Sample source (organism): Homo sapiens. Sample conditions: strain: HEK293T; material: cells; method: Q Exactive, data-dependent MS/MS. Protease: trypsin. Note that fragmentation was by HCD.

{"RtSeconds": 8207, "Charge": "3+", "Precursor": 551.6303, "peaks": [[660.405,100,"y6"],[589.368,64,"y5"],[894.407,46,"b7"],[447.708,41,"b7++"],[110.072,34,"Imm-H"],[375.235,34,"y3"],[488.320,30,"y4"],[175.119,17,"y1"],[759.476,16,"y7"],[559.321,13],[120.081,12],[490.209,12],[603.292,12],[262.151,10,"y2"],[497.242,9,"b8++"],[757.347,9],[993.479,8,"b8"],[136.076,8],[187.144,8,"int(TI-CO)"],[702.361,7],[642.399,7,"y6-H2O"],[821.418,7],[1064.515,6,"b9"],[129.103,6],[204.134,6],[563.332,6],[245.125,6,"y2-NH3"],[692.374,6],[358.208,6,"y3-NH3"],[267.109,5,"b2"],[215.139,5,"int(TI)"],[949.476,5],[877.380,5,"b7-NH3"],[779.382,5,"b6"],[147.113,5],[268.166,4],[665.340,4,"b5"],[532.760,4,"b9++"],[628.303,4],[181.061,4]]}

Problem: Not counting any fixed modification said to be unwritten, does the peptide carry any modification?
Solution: No.

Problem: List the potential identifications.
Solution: HERIENDVATILSR, almost certain

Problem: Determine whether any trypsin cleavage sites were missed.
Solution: The count is 1, after R3.

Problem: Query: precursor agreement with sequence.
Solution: The m/z calculates to 551.6287, so the error is +3.0 ppm.

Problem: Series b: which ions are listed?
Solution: b2, b5, b6, b7, b8 and b9.

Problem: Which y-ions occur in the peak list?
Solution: y1, y2, y3, y4, y5, y6 and y7.